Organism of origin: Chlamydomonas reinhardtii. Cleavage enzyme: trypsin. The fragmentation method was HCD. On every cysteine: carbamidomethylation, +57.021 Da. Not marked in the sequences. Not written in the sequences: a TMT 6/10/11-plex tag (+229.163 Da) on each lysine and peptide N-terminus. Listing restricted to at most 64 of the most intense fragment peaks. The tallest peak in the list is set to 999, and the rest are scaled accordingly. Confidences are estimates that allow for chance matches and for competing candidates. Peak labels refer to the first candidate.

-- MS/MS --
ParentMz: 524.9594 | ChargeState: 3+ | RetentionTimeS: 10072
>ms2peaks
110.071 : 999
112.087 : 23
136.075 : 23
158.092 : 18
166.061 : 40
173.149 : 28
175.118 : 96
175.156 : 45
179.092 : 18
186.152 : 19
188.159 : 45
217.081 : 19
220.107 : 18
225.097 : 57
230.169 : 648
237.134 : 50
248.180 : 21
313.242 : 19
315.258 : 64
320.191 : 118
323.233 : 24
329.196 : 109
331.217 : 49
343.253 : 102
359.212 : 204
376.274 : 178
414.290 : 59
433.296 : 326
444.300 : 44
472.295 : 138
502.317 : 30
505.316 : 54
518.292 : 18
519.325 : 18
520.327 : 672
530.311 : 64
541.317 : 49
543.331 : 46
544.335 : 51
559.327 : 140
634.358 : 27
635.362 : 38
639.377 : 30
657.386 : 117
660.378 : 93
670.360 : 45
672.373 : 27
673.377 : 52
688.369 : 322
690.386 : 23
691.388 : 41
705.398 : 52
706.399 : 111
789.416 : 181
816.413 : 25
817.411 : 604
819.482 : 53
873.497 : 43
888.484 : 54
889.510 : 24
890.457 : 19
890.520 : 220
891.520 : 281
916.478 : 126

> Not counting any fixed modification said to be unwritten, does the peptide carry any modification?
No modification to report.

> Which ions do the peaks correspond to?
[(110.071, "imm. H"), (520.327, "y3+"), (230.169, "cleaved tag"), (817.411, "b5+"), (433.296, "y2+"), (688.369, "b4+"), (359.212, "b1+"), (789.416, "a5+"), (376.274, "y1+"), (559.327, "b3+"), (472.295, "b2+"), (916.478, "b6+"), (320.191, "y4-H2O++"), (657.386, "y4+"), (329.196, "y4++"), (660.378, "a4+"), (225.097, "int HS"), (888.484, "a6+"), (237.134, "int VH"), (331.217, "a1+"), (541.317, "b3-H2O+"), (670.360, "b4-H2O+"), (444.300, "a2+"), (639.377, "y4-H2O+"), (502.317, "y3-H2O+"), (217.081, "int SE")]

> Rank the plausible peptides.
  EISEEVHSGK (confident)

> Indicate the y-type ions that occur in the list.
y1, y2, y3 and y4.